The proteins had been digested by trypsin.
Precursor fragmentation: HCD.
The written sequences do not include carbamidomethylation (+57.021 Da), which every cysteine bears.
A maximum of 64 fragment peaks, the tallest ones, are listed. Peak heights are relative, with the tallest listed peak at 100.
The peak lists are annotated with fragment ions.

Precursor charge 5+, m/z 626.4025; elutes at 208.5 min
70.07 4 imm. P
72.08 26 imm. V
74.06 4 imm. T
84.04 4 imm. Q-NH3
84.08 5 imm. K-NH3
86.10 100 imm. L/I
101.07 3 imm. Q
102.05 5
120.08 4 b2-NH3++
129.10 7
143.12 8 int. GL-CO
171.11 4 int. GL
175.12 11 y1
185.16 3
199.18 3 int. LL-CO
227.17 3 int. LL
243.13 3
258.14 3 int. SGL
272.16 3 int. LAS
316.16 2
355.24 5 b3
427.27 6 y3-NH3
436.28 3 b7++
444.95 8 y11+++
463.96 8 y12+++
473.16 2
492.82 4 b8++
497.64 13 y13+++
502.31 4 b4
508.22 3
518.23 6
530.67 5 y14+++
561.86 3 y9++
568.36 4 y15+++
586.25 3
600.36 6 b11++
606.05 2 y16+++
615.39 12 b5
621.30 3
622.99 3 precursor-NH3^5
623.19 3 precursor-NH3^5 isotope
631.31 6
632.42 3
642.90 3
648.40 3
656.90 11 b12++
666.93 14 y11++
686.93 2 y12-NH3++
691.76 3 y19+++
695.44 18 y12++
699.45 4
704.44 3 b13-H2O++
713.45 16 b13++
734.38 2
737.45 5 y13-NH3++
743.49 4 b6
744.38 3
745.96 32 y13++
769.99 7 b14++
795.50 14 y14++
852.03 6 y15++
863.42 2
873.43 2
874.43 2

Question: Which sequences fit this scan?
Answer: RVVFLKQLASGLLLVTGPLVLNRVPLRR 99%

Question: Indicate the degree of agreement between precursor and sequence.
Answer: Calculated m/z 626.3992 implies an error of +5.2 ppm.

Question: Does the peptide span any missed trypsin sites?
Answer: Missed cleavages: 4; C-terminal to R1, K6, R23 and R27.